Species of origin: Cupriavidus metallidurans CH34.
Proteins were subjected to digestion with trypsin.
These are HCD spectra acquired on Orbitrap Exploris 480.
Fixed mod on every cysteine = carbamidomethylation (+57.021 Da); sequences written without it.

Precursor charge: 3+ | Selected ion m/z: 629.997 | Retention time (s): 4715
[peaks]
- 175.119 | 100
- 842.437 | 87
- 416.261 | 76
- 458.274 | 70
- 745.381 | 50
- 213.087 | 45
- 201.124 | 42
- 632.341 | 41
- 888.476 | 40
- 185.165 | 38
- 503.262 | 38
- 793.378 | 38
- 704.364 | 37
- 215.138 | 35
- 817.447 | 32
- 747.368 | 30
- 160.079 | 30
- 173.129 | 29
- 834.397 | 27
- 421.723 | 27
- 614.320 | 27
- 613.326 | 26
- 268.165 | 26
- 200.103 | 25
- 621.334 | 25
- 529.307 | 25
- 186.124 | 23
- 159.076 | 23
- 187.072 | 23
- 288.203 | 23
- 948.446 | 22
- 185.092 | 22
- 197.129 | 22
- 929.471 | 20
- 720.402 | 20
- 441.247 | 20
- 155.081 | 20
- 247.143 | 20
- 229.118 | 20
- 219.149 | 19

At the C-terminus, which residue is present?
Arginine, symbol R.

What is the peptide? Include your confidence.
KLAEFDLAASPDTAPSVR
Match probability: 0.99

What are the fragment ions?
175.119 (y1), 458.274 (y4), 529.307 (y5), 745.381 (y7), 842.437 (y8), 421.723 (y8(2+)), 929.471 (y9), 704.364 (b6), 817.447 (b7), 888.476 (b8), 441.247 (y4-NH3), 613.326 (y6-NH3)

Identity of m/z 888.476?
The identity of the m/z 888.476 peak is b8: the first 8 residues (KLAEFDLA), charge 1+.